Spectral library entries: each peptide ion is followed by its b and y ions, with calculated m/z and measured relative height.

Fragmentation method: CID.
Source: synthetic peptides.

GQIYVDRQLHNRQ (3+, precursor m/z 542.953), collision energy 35
Masse 186.087 Int. 11 [b2];
Masse 277.643 Int. 2 [y4^2];
Masse 299.171 Int. 4 [b3];
Masse 417.220 Int. 5 [y3];
Masse 476.265 Int. 20 [y7^2];
Masse 533.779 Int. 4 [y8^2];
Masse 554.279 Int. 6 [y4];
Masse 583.313 Int. 23 [y9^2];
Masse 605.820 Int. 4 [b10^2];
Masse 664.845 Int. 61 [y10^2];
Masse 667.363 Int. 2 [y5];
Masse 676.330 Int. 2 [b6];
Masse 721.387 Int. 100 [y11^2];
Masse 740.892 Int. 1 [b12^2]

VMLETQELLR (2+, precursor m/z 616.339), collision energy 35
Masse 175.119 Int. 4 [y1];
Masse 231.116 Int. 25 [b2];
Masse 288.203 Int. 18 [y2];
Masse 344.200 Int. 14 [b3];
Masse 401.287 Int. 13 [y3];
Masse 473.243 Int. 19 [b4];
Masse 501.285 Int. 68 [y8^2];
Masse 530.330 Int. 30 [y4];
Masse 566.805 Int. 12 [y9^2];
Masse 574.291 Int. 13 [b5];
Masse 658.388 Int. 20 [y5];
Masse 702.349 Int. 8 [b6];
Masse 759.436 Int. 45 [y6];
Masse 831.392 Int. 10 [b7];
Masse 888.479 Int. 55 [y7];
Masse 944.476 Int. 17 [b8];
Masse 1001.563 Int. 100 [y8];
Masse 1057.560 Int. 23 [b9];
Masse 1132.603 Int. 2 [y9]

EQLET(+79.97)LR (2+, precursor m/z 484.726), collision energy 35
Masse 175.119 Int. 31 [y1];
Masse 258.108 Int. 6 [b2];
Masse 288.203 Int. 20 [y2];
Masse 356.175 Int. 21 [y5^2];
Masse 371.193 Int. 14 [b3];
Masse 420.205 Int. 4 [y6^2];
Masse 469.217 Int. 100 [y3];
Masse 500.235 Int. 6 [b4];
Masse 598.260 Int. 60 [y4];
Masse 681.249 Int. 4 [b5];
Masse 711.344 Int. 39 [y5];
Masse 794.333 Int. 2 [b6]

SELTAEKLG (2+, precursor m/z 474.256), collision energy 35
Masse 189.123 Int. 31 [y2];
Masse 217.082 Int. 75 [b2];
Masse 309.676 Int. 2 [y6^2];
Masse 317.218 Int. 17 [y3];
Masse 330.166 Int. 36 [b3];
Masse 366.219 Int. 19 [y7^2];
Masse 380.198 Int. 5 [b7^2];
Masse 430.740 Int. 4 [y8^2];
Masse 431.214 Int. 33 [b4];
Masse 436.740 Int. 63 [b8^2];
Masse 446.261 Int. 38 [y4];
Masse 502.251 Int. 10 [b5];
Masse 517.298 Int. 57 [y5];
Masse 618.346 Int. 100 [y6];
Masse 631.293 Int. 16 [b6];
Masse 731.430 Int. 95 [y7];
Masse 759.388 Int. 33 [b7];
Masse 872.472 Int. 3 [b8]

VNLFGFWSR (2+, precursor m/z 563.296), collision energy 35
Masse 175.119 Int. 2 [y1];
Masse 214.119 Int. 35 [b2];
Masse 262.151 Int. 9 [y2];
Masse 327.203 Int. 35 [b3];
Masse 448.230 Int. 21 [y3];
Masse 456.740 Int. 6 [y7^2];
Masse 474.271 Int. 22 [b4];
Masse 513.761 Int. 4 [y8^2];
Masse 531.293 Int. 7 [b5];
Masse 595.299 Int. 16 [y4];
Masse 652.320 Int. 100 [y5];
Masse 678.361 Int. 7 [b6];
Masse 799.389 Int. 96 [y6];
Masse 864.440 Int. 5 [b7];
Masse 912.473 Int. 61 [y7];
Masse 951.472 Int. 2 [b8];
Masse 1026.516 Int. 4 [y8]

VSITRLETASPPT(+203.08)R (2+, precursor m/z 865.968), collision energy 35
Masse 300.192 Int. 1 [b3];
Masse 401.239 Int. 5 [b4];
Masse 450.761 Int. 1 [b8^2];
Masse 479.246 Int. 1 [y2];
Masse 529.796 Int. 5 [b10^2];
Masse 531.259 Int. 2 [y8^2];
Masse 557.341 Int. 37 [b5];
Masse 576.299 Int. 6 [y3];
Masse 578.322 Int. 2 [b11^2];
Masse 626.848 Int. 2 [b12^2];
Masse 665.852 Int. 4 [y10^2];
Masse 670.425 Int. 10 [b6];
Masse 673.352 Int. 70 [y4];
Masse 716.376 Int. 7 [y11^2];
Masse 760.384 Int. 29 [y5];
Masse 772.918 Int. 9 [y12^2];
Masse 778.912 Int. 2 [b13^2];
Masse 799.467 Int. 97 [b7];
Masse 816.434 Int. 11 [y13^2];
Masse 831.421 Int. 17 [y6];
Masse 900.515 Int. 6 [b8];
Masse 932.468 Int. 100 [y7];
Masse 971.552 Int. 53 [b9];
Masse 1058.584 Int. 84 [b10];
Masse 1061.511 Int. 28 [y8];
Masse 1155.637 Int. 5 [b11];
Masse 1174.595 Int. 54 [y9];
Masse 1252.690 Int. 2 [b12];
Masse 1431.744 Int. 2 [y11];
Masse 1556.817 Int. 20 [b13]

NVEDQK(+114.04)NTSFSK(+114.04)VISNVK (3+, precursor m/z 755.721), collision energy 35
Masse 214.119 Int. 3 [b2];
Masse 246.181 Int. 3 [y2];
Masse 330.208 Int. 4 [y6^2];
Masse 343.161 Int. 12 [b3];
Masse 360.224 Int. 10 [y3];
Masse 414.696 Int. 4 [b6^2];
Masse 447.256 Int. 52 [y4];
Masse 451.277 Int. 6 [y7^2];
Masse 458.188 Int. 10 [b4];
Masse 494.793 Int. 22 [y8^2];
Masse 522.241 Int. 4 [b8^2];
Masse 560.340 Int. 49 [y5];
Masse 565.757 Int. 5 [b9^2];
Masse 568.327 Int. 25 [y9^2];
Masse 586.247 Int. 10 [b5];
Masse 611.843 Int. 14 [y10^2];
Masse 639.291 Int. 5 [b10^2];
Masse 659.409 Int. 48 [y6];
Masse 662.367 Int. 23 [y11^2];
Masse 682.807 Int. 10 [b11^2];
Masse 719.388 Int. 39 [y12^2];
Masse 803.876 Int. 10 [b12^2];
Masse 828.385 Int. 9 [b6];
Masse 840.457 Int. 31 [y13^2];
Masse 853.411 Int. 22 [b13^2];
Masse 901.547 Int. 22 [y7];
Masse 904.487 Int. 26 [y14^2];
Masse 909.953 Int. 18 [b14^2];
Masse 942.428 Int. 6 [b7];
Masse 953.469 Int. 17 [b15^2];
Masse 962.000 Int. 47 [y15^2];
Masse 988.579 Int. 27 [y8];
Masse 1010.490 Int. 12 [b16^2];
Masse 1026.521 Int. 100 [y16^2];
Masse 1043.475 Int. 8 [b8];
Masse 1060.024 Int. 9 [b17^2];
Masse 1076.056 Int. 5 [y17^2];
Masse 1130.507 Int. 6 [b9];
Masse 1135.647 Int. 12 [y9];
Masse 1222.679 Int. 5 [y10];
Masse 1277.576 Int. 5 [b10];
Masse 1323.727 Int. 3 [y11];
Masse 1364.608 Int. 4 [b11];
Masse 1437.770 Int. 3 [y12]

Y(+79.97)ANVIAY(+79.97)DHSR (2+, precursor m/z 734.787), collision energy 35
Masse 262.151 Int. 3 [y2];
Masse 315.074 Int. 8 [b2];
Masse 399.210 Int. 7 [y3];
Masse 429.117 Int. 7 [b3];
Masse 471.197 Int. 3 [y7^2];
Masse 514.237 Int. 12 [y4];
Masse 520.732 Int. 1 [y8^2];
Masse 528.185 Int. 56 [b4];
Masse 577.753 Int. 15 [y9^2];
Masse 613.272 Int. 6 [y10^2];
Masse 641.269 Int. 29 [b5];
Masse 712.307 Int. 13 [b6];
Masse 757.266 Int. 27 [y5];
Masse 828.304 Int. 100 [y6];
Masse 941.388 Int. 78 [y7];
Masse 955.336 Int. 4 [b7];
Masse 1040.456 Int. 11 [y8];
Masse 1070.363 Int. 3 [b8];
Masse 1207.422 Int. 2 [b9];
Masse 1294.454 Int. 1 [b10]

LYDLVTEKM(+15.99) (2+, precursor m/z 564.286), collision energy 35
Masse 166.053 Int. 9 [y1];
Masse 277.155 Int. 24 [b2];
Masse 294.148 Int. 13 [y2];
Masse 392.182 Int. 43 [b3];
Masse 423.191 Int. 15 [y3];
Masse 426.213 Int. 2 [y7^2];
Masse 481.763 Int. 8 [b8^2];
Masse 505.266 Int. 23 [b4];
Masse 507.744 Int. 7 [y8^2];
Masse 524.238 Int. 100 [y4];
Masse 604.334 Int. 38 [b5];
Masse 623.307 Int. 52 [y5];
Masse 705.382 Int. 7 [b6];
Masse 736.391 Int. 26 [y6];
Masse 834.424 Int. 15 [b7];
Masse 851.418 Int. 77 [y7];
Masse 962.519 Int. 29 [b8];
Masse 1014.481 Int. 4 [y8]

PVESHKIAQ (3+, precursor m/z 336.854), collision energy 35
Masse 147.076 Int. 24 [y1];
Masse 197.128 Int. 17 [b2];
Masse 218.114 Int. 4 [y2];
Masse 275.635 Int. 18 [b5^2];
Masse 298.679 Int. 13 [y5^2];
Masse 326.171 Int. 16 [b3];
Masse 331.198 Int. 100 [y3];
Masse 342.195 Int. 4 [y6^2];
Masse 396.224 Int. 11 [b7^2];
Masse 406.717 Int. 28 [y7^2];
Masse 431.743 Int. 67 [b8^2];
Masse 456.251 Int. 45 [y8^2];
Masse 459.293 Int. 19 [y4];
Masse 550.262 Int. 3 [b5];
Masse 596.352 Int. 2 [y5];
Masse 683.383 Int. 1 [y6]

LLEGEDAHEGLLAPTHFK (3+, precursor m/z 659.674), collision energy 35
Masse 227.175 Int. 6 [b2];
Masse 315.174 Int. 2 [y5^2];
Masse 356.218 Int. 1 [b3];
Masse 407.235 Int. 2 [y7^2];
Masse 526.238 Int. 2 [b10^2];
Masse 556.809 Int. 1 [y10^2];
Masse 582.780 Int. 4 [b11^2];
Masse 625.338 Int. 4 [y11^2];
Masse 629.341 Int. 16 [y5];
Masse 639.322 Int. 7 [b12^2];
Masse 674.841 Int. 2 [b13^2];
Masse 700.378 Int. 7 [y6];
Masse 718.370 Int. 4 [y13^2];
Masse 728.346 Int. 1 [b7];
Masse 773.891 Int. 2 [b15^2];
Masse 782.891 Int. 3 [y14^2];
Masse 811.402 Int. 28 [y15^2];
Masse 813.462 Int. 7 [y7];
Masse 842.420 Int. 3 [b16^2];
Masse 875.923 Int. 100 [y16^2];
Masse 932.465 Int. 9 [y17^2];
Masse 1051.469 Int. 1 [b10];
Masse 1164.553 Int. 2 [b11]